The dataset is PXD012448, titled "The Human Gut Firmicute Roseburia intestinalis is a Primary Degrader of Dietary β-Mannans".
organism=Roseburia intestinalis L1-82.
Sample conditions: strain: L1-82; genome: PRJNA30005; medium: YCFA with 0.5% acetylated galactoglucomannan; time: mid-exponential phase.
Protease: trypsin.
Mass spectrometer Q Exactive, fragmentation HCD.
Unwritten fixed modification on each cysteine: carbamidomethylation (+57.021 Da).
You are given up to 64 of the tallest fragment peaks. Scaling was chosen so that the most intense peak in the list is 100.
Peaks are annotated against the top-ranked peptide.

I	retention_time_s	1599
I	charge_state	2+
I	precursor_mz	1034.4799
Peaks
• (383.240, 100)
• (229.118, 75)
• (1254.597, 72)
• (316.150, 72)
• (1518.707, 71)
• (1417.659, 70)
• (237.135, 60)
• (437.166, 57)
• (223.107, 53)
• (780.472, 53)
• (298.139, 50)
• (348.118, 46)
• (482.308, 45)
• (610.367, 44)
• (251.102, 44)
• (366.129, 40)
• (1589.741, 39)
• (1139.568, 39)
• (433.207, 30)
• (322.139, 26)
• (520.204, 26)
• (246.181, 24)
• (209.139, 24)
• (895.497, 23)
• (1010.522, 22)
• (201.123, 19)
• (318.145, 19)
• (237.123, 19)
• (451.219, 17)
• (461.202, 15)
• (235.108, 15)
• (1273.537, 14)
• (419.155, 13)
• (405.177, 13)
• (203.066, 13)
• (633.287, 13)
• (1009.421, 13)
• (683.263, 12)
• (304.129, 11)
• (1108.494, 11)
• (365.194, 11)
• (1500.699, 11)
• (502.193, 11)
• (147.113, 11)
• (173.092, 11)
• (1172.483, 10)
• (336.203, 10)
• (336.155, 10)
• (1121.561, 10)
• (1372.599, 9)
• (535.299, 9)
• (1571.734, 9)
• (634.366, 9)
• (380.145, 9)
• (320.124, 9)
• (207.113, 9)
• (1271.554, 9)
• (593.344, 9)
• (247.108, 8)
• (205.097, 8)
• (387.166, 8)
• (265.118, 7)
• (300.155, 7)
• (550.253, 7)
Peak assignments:
383.240 → y3
229.118 → b2
1254.597 → y11
316.150 → b3
1518.707 → y13
1417.659 → y12
237.135 → internal VH
437.166 → internal N[+0.9840]SYA
223.107 → internal SY-CO
780.472 → y7
298.139 → b3-H2O
348.118 → internal N[+0.9840]SY-H2O
482.308 → y4
610.367 → y5
251.102 → internal SY
366.129 → internal N[+0.9840]SY
1589.741 → y14
1139.568 → y10
322.139 → internal SYA
246.181 → y2
209.139 → internal VH-CO
895.497 → y8
1010.522 → y9
201.123 → a2
318.145 → internal YAT-H2O
237.123 → internal TY-CO
461.202 → b4-H2O
235.108 → internal YA
203.066 → internal N[+0.9840]S
633.287 → b6-H2O
304.129 → internal SYA-H2O
365.194 → internal QVH
1500.699 → y13-H2O
147.113 → y1
173.092 → internal AT
336.203 → internal VHV
336.155 → internal YAT
1121.561 → y10-H2O
1571.734 → y14-H2O
380.145 → internal TYD
207.113 → internal YA-CO
593.344 → y5-NH3
247.108 → internal TY-H2O
265.118 → internal TY
550.253 → b5
Peptide call: IN[+0.9840]SYATYDEDDGIQVHVK
Certainty: 95%
Mods: deamidation on N2
Error: +1.0 ppm
Cleavages seen: 15 of 17
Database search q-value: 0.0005
Protein's organism: Roseburia intestinalis
Residues the ladder does not order: I1-N2, G12-I13